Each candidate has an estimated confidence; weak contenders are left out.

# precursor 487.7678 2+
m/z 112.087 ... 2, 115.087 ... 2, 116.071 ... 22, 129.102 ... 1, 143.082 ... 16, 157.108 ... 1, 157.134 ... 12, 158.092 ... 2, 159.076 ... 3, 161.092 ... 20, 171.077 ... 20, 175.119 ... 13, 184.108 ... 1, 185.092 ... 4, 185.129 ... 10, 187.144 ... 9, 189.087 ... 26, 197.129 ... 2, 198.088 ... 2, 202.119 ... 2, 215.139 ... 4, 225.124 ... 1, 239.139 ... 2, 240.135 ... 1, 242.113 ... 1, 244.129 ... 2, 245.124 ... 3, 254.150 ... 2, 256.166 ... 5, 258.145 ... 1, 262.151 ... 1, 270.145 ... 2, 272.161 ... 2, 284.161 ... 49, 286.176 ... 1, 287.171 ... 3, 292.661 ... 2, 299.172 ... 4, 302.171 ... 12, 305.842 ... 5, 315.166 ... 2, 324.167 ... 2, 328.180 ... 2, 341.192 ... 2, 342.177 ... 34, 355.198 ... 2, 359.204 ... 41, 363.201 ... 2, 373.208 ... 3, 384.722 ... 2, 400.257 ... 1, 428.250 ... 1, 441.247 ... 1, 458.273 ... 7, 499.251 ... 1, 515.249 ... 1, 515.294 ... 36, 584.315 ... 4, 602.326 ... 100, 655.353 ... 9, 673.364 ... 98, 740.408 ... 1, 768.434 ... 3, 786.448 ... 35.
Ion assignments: immonium R-NH3 = 112.09 | y1-H2O = 157.11 | internal LA-CO = 157.13 | y1-NH3 = 158.09 | internal AS = 159.08 | a2 = 161.09 | b2-H2O = 171.08 | y1 = 175.12 | internal PS = 185.09 | internal LA = 185.13 | internal TL-CO = 187.14 | b2 = 189.09 | internal VP = 197.13 | internal TL = 215.14 | internal SGV = 244.13 | y2-NH3 = 245.12 | internal GVP = 254.15 | y2 = 262.15 | internal LAS = 272.16 | b3-H2O = 284.16 | internal TLA = 286.18 | y6-H2O++ = 292.66 | b3 = 302.17 | internal ASGV = 315.17 | y7-H2O++ = 328.18 | y3-H2O = 341.19 | y3-NH3 = 342.18 | b4-H2O = 355.20 | y3 = 359.20 | b4 = 373.21 | y8-H2O++ = 384.72 | y4-NH3 = 441.25 | y4 = 458.27 | b6-H2O = 499.25 | y5 = 515.29 | y6-H2O = 584.32 | y6 = 602.33 | y7-H2O = 655.35 | y7 = 673.36 | y8-H2O = 768.43 | y8 = 786.45
Call: STLASGVPSR
Reliability: almost certain
Chemical formula: C40H71N13O15 | Error: +1.8 ppm | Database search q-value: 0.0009 | Order not shown by the fragments: S1-T2

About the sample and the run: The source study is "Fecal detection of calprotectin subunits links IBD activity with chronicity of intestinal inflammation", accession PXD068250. The sample under study is from Homo sapiens. The peptides come from proteins digested with trypsin. Spectra were recorded on Orbitrap Eclipse using HCD fragmentation.